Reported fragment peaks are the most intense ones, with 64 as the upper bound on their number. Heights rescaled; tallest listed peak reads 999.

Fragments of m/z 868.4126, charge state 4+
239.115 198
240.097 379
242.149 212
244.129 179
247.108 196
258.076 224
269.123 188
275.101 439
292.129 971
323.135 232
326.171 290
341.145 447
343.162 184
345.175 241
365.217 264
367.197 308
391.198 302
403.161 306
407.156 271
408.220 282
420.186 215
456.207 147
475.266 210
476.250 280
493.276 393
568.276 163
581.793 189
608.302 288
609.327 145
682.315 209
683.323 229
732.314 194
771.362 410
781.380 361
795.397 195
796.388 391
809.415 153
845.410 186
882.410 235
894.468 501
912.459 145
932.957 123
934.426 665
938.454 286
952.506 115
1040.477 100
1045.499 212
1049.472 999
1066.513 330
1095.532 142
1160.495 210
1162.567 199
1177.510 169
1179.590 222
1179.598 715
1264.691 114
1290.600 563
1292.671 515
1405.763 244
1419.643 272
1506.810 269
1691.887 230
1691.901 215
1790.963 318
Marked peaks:
365.217 y3
493.276 y4
608.302 y5
771.362 y6
934.426 y7
1177.510 y9
1290.600 y10
1419.643 y11
882.410 y14^2
292.129 b2
420.186 b3
682.315 b5
1040.477 b8
475.266 y4-18
476.250 y4-17
1160.495 y9-17
275.101 b2-17
403.161 b3-17
568.276 b9-18^2
683.323 b11-17^2
845.410 b14-18^2
242.149 internal IQ
244.129 internal DK
326.171 internal PEV
345.175 internal TDK
391.198 internal QYV
407.156 internal QDY
456.207 internal QTPE
First choice: YQQYVDKDIQTPEVTDKEIQDYYDQFAK
Match confidence: 99%
Modified residues: none | Precursor error: +0.3 ppm | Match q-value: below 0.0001 | From protein: peptidylprolyl isomerase (BG04_2819, A0A0B6A8B5) | Protein positions: 182-209 | Organism: Priestia megaterium | Order taken from the database: Y1-Q2, Y4-V5, D6-D8, I9-V14, T15-K17, Q20-D21, F26-K28
Likely co-fragmented peptide: QQTIDNLVGQTLLLQEAENKGYK, 3+, precursor 868.46. Ions: y3 367.197, y7 809.415, y8 938.454, y9 1066.513, y10 1179.598, y12 1405.763, y13 1506.810, y15 1691.887, y16 1790.963

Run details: Taxon: Priestia megaterium NBRC 15308 = ATCC 14581. Sample details: strain: NBRC 15308 (ATCC 14581). Enzyme used for proteolysis: trypsin. The instrument in this experiment was Q Exactive.